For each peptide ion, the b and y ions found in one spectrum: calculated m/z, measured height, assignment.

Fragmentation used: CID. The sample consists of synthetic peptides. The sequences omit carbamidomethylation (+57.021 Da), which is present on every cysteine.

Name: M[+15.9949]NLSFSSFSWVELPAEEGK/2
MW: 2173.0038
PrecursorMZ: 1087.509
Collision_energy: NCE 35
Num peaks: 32
375.170 5 b3
462.219 5 y4
486.256 1 y9²⁺
533.257 3 y5
609.270 2 b5
630.309 100 y6
696.302 3 b6
739.862 5 y13²⁺
743.393 37 y7
783.334 3 b7
856.912 2 y15²⁺
872.436 48 y8
900.428 1 y16²⁺
930.403 7 b8
956.970 8 y17²⁺
971.504 39 y9
1013.991 2 y18²⁺
1017.435 7 b9
1157.584 22 y10
1203.514 8 b10
1244.616 35 y11
1302.582 13 b11
1391.684 15 y12
1431.625 15 b12
1478.716 14 y13
1544.709 39 b13
1565.748 21 y14
1712.817 12 y15
1799.849 11 y16
1841.841 3 b16
1912.933 2 y17
1970.884 3 b17

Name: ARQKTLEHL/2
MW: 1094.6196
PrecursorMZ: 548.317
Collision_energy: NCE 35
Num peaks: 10
228.146 1 b2
269.161 11 y2
398.203 3 y3
482.770 100 b8²⁺
484.299 7 b4
511.287 2 y4
512.799 1 y8²⁺
612.335 3 y5
698.431 6 b6
827.473 19 b7

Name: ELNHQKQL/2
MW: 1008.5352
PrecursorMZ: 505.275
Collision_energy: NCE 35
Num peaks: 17
243.134 18 b2
260.160 16 y2
327.190 3 y5²⁺
357.177 2 b3
375.698 12 b6²⁺
384.212 19 y6²⁺
388.255 10 y3
439.728 100 b7²⁺
440.754 31 y7²⁺
494.236 14 b4
516.314 8 y4
622.294 14 b5
653.373 13 y5
750.389 54 b6
767.416 11 y6
878.448 3 b7
880.500 3 y7

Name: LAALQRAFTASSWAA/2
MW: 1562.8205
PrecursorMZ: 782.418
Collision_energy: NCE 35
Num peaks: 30
347.171 4 y3
369.250 2 b4
434.203 6 y4
486.785 2 b9²⁺
497.308 3 b5
521.235 13 y5
522.303 4 b10²⁺
534.267 2 y10²⁺
565.819 3 b11²⁺
592.273 8 y6
598.296 3 y11²⁺
609.336 6 b12²⁺
653.409 8 b6
654.838 5 y12²⁺
690.357 7 y13²⁺
693.320 62 y7
702.375 47 b13²⁺
724.446 27 b7
725.875 8 y14²⁺
737.894 100 b14²⁺
840.389 10 y8
871.515 32 b8
911.426 6 y9
972.562 16 b9
1043.600 52 b10
1067.527 5 y10
1130.632 22 b11
1195.585 3 y11
1217.664 16 b12
1403.743 2 b13

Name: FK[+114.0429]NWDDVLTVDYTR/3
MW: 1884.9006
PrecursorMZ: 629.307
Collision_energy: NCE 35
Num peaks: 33
252.632 2 b3²⁺
276.167 5 y2
327.166 2 y5²⁺
345.672 1 b4²⁺
377.690 10 y6²⁺
390.214 10 b2
403.185 3 b5²⁺
434.232 19 y7²⁺
439.230 18 y3
460.698 4 b6²⁺
483.766 4 y8²⁺
504.257 5 b3
510.233 26 b7²⁺
541.280 5 y9²⁺
554.257 74 y4
566.775 66 b8²⁺
598.793 6 y10²⁺
617.299 100 b9²⁺
653.325 48 y5
666.833 15 b10²⁺
690.336 5 b4
691.833 7 y11²⁺
724.346 23 b11²⁺
748.854 9 y12²⁺
754.373 68 y6
805.363 11 b5
856.402 4 b13²⁺
867.457 21 y7
920.390 11 b6
966.525 1 y8
1019.458 20 b7
1132.542 6 b8
1233.590 1 b9

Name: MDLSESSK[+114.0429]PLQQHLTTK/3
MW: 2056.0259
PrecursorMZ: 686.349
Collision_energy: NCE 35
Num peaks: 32
247.075 13 b2
248.160 3 y2
300.179 3 y5²⁺
349.208 4 y3
360.159 12 b3
364.208 2 y6²⁺
428.238 2 y7²⁺
447.191 5 b4
462.292 3 y4
484.780 2 y8²⁺
496.721 1 b8²⁺
533.306 34 y9²⁺
576.233 6 b5
599.351 8 y5
654.375 23 y10²⁺
663.265 7 b6
697.891 16 y11²⁺
727.410 6 y6
729.848 1 b12²⁺
741.407 57 y12²⁺
750.297 2 b7
798.378 3 b13²⁺
805.928 82 y13²⁺
849.444 100 y14²⁺
854.920 3 b14²⁺
855.468 9 y7
905.987 58 y15²⁺
955.967 4 b16²⁺
963.500 40 y16²⁺
968.552 4 y8
992.435 6 b8
1065.605 20 y9

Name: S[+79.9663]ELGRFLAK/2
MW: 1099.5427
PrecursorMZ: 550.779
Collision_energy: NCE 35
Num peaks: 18
218.150 10 y2
297.048 2 b2
312.131 9 b5²⁺
317.705 2 y5²⁺
331.234 9 y3
346.216 4 y6²⁺
402.758 100 y7²⁺
410.132 8 b3
467.154 94 b4
477.726 4 b8²⁺
478.302 13 y4
623.255 8 b5
634.404 2 y5
691.425 25 y6
770.323 8 b6
804.509 4 y7
883.407 12 b7
954.444 14 b8

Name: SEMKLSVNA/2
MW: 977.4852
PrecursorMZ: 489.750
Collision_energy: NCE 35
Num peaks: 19
204.098 20 y2
217.082 36 b2
303.166 9 y3
338.670 3 b6²⁺
348.122 5 b3
381.713 6 y7²⁺
388.205 2 b7²⁺
390.198 10 y4
445.226 100 b8²⁺
446.234 7 y8²⁺
476.217 8 b4
503.282 6 y5
589.301 15 b5
631.377 14 y6
676.333 12 b6
762.418 63 y7
775.402 33 b7
889.445 2 b8
891.460 1 y8

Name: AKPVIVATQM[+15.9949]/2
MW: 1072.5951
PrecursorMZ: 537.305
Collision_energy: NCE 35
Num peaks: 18
166.053 5 y1
200.139 22 b2
294.112 11 y2
340.229 1 b7²⁺
390.753 1 b8²⁺
395.159 26 y3
396.261 16 b4
454.782 6 b9²⁺
466.197 94 y4
501.786 8 y9²⁺
509.345 55 b5
565.265 65 y5
608.413 100 b6
678.349 16 y6
679.450 26 b7
780.498 12 b8
874.470 85 y8
908.556 25 b9

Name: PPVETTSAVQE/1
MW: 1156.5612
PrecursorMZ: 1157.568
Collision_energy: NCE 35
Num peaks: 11
423.224 29 b4
524.271 9 b5
625.319 13 b6
634.304 6 y6
712.351 12 b7
735.352 2 y7
783.388 38 b8
864.395 24 y8
882.457 100 b9
1010.515 65 b10
1060.516 9 y10